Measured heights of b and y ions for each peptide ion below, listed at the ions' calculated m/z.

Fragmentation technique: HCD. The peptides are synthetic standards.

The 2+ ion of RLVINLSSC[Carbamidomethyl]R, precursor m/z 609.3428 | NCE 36
BEGIN PEAKS
175.119 / 0.841 = y1
270.192 / 0.077 = b2
335.150 / 0.074 = y2
355.240 / 0.025 = b6++
369.261 / 0.198 = b3
422.182 / 0.120 = y3
482.345 / 0.250 = b4
509.214 / 0.239 = y4
596.388 / 0.556 = b5
622.298 / 0.198 = y5
709.472 / 0.314 = b6
736.341 / 0.436 = y6
796.504 / 0.317 = b7
849.425 / 0.586 = y7
883.536 / 0.300 = b8
948.493 / 0.728 = y8
1043.567 / 0.238 = b9
1061.577 / 1.000 = y9
END PEAKS

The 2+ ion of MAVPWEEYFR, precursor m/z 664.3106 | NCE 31
BEGIN PEAKS
175.119 / 0.031 = y1
203.085 / 0.561 = b2
302.153 / 0.114 = b3
322.187 / 0.014 = y2
399.206 / 0.003 = b4
465.211 / 0.013 = y6++
485.251 / 0.047 = y3
513.738 / 0.646 = y7++
563.272 / 0.054 = y8++
614.293 / 0.088 = y4
743.336 / 0.236 = y5
929.415 / 0.229 = y6
1026.468 / 1.000 = y7
1125.536 / 0.041 = y8
1196.573 / 0.028 = y9
END PEAKS

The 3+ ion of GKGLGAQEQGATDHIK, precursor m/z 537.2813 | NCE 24
BEGIN PEAKS
147.113 / 0.065 = y1
186.124 / 0.277 = b2
199.132 / 0.007 = y3++
242.648 / 0.008 = b6++
243.145 / 0.021 = b3
256.645 / 0.003 = y4++
260.197 / 0.050 = y2
306.677 / 0.075 = b7++
307.169 / 0.035 = y5++
342.687 / 0.054 = y6++
356.229 / 0.150 = b4
371.198 / 0.284 = y7++
397.256 / 0.063 = y3
413.251 / 0.031 = b5
435.227 / 0.265 = y8++
463.738 / 0.056 = b10++
484.288 / 0.137 = b6
499.257 / 0.037 = b11++
499.749 / 0.095 = y9++
512.283 / 0.070 = y4
549.781 / 0.016 = b12++
563.778 / 0.066 = y10++
599.297 / 0.045 = y11++
607.294 / 0.013 = b13++
612.346 / 0.216 = b7
613.330 / 0.262 = y5
627.807 / 0.283 = y12++
675.823 / 0.084 = b14++
684.367 / 0.166 = y6
712.860 / 0.696 = y14++
732.365 / 0.092 = b15++
741.389 / 1.000 = y7
869.448 / 0.178 = y8
926.469 / 0.024 = b10
997.506 / 0.008 = b11
998.490 / 0.077 = y9
1126.549 / 0.006 = y10
1213.581 / 0.004 = b13
END PEAKS